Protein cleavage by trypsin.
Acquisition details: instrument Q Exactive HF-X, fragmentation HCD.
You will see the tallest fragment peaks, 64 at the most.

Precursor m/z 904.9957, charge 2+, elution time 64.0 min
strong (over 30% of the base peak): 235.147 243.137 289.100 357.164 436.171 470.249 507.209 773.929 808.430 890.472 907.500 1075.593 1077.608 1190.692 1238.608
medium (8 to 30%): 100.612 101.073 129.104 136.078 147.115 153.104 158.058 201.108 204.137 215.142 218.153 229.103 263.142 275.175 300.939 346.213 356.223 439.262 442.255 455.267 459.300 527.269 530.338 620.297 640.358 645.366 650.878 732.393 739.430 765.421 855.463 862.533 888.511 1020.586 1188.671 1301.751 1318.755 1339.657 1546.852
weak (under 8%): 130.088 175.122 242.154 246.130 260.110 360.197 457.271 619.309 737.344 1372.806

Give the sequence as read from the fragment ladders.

Given a precursor m/z of 904.9957 and a charge of 2+, the neutral mass equals 1807.977 Da.

The y series is read from the C-terminus and starts from water plus a proton (19.018):
y1 147.115: +128.097 = K
y2 204.137: +57.022 = G
y3 275.175: +71.038 = A
y4 346.213: +71.038 = A
y5 459.300: +113.087 = L/I
y6 530.338: +71.038 = A
y7 645.366: +115.028 = D
y8 808.430: +163.064 = Y
y9 907.500: +99.070 = V
y10 1020.586: +113.086 = L/I
y11 1077.608: +57.022 = G
y12 1190.692: +113.084 = L/I
y13 1318.755: +128.063 = Q
y15 1546.852: +228.097 = possibly D + L/I, or E + V, or M + P, or N + N (order not shown)
Difference between MH+ and the last y ion: 262.13 = possibly V + Y (order not shown)

b ladder from the N-terminus, baseline proton = 1.007:
b2 263.142: +262.135 = possibly V + Y (order not shown)
b3 360.197: +97.055 = P

Joining the ladders at b 360.197 and y 1318.755: 131.04 = M

Partial sequence: <262.135>PMQLGLVYDALAAGK. Read L as L or I.

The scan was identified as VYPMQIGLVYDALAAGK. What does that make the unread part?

Gap 262.135 -> VY (262.132)
Total: 1807.954 Da calculated, 1807.977 Da from the precursor.

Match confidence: very high
Ions assigned: 101.073 -> Q immonium, 129.104 -> y1-H2O, 130.088 -> y1-NH3, 136.078 -> Y immonium, 147.115 -> y1, 201.108 -> int(PM-CO), 204.137 -> y2, 229.103 -> int(PM), 235.147 -> a2, 242.154 -> int(QI), 260.110 -> int(MQ), 263.142 -> b2, 275.175 -> y3, 346.213 -> y4, 357.164 -> int(PMQ), 360.197 -> b3, 459.300 -> y5, 470.249 -> int(PMQI), 527.269 -> int(PMQIG), 530.338 -> y6, 640.358 -> int(PMQIGL), 645.366 -> y7, 650.878 -> y13-H2O++, 765.421 -> y15-NH3++, 773.929 -> y15++, 808.430 -> y8, 855.463 -> y16++, 890.472 -> y9-NH3, 907.500 -> y9, 1020.586 -> y10, 1077.608 -> y11, 1190.692 -> y12, 1318.755 -> y13, 1546.852 -> y15
Likely interfering peptide: IELLTPYQINMDMVK/2 at m/z 904.49, with 243.137 -> b2, 356.223 -> b3, 737.344 -> y6, 1238.608 -> y10, 1339.657 -> y11